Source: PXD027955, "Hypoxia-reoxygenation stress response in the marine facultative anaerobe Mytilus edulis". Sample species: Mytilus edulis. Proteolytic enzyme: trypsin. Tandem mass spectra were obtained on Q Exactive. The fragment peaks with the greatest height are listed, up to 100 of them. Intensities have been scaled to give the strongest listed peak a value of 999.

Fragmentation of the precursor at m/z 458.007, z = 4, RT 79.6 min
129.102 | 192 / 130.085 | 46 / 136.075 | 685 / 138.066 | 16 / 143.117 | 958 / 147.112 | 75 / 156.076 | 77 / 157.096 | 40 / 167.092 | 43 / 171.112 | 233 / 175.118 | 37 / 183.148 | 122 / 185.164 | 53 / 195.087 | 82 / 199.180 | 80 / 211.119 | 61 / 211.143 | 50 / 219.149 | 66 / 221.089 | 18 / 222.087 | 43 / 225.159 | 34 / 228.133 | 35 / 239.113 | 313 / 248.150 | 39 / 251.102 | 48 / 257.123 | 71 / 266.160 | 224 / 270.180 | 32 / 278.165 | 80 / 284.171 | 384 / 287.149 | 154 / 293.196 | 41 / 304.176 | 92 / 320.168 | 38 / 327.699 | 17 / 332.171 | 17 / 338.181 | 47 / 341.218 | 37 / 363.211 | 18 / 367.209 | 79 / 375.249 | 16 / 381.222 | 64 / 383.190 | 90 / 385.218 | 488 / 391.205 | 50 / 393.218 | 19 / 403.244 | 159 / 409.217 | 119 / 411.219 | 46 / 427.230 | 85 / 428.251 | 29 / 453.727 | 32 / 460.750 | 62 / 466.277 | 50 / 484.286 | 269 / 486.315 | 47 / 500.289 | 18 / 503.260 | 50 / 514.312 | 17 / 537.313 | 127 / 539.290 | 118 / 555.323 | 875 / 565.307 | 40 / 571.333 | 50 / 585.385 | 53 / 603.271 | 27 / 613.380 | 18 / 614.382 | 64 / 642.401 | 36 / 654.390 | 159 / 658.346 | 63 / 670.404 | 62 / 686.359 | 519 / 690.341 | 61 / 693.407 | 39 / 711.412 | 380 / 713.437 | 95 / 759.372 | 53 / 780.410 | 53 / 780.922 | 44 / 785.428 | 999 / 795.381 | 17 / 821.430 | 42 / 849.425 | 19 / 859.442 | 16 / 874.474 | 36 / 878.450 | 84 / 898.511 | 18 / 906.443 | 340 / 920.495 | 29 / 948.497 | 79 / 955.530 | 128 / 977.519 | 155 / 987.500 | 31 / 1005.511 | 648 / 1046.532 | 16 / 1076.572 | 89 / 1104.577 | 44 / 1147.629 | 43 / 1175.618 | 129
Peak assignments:
  147.112 y1
  284.171 y2
  385.218 y3
  484.286 y4
  555.323 y5
  278.165 y5^2+
  654.390 y6
  327.699 y6^2+
  711.412 y7
  874.474 y8
  1046.532 y10
  171.112 b2
  270.180 b3
  670.404 b6
  955.530 b9
  1175.618 b11
  129.102 y1-18
  130.085 y1-17
  266.160 y2-18
  367.209 y3-18
  466.277 y4-18
  537.313 y5-18
  693.407 y7-18
  143.117 a2
  1147.629 a11
  157.096 int GV
  183.148 int PI-28
  211.119 int TH-28
  211.143 int PI
  221.089 int YG
  228.133 int GVA
  239.113 int TH
  304.176 int FR
  320.168 int VTH-18
  338.181 int VTH
  383.190 int PIGD
  403.244 int VFR
  409.217 int AVTH
  514.312 int FRPI
  136.075 Y immonium
Ranking:
1) GLVFRPIGDYGVAVTHK	confident
Calculated monoisotopic mass: 1827.9996 Da
Matched intensity: 57%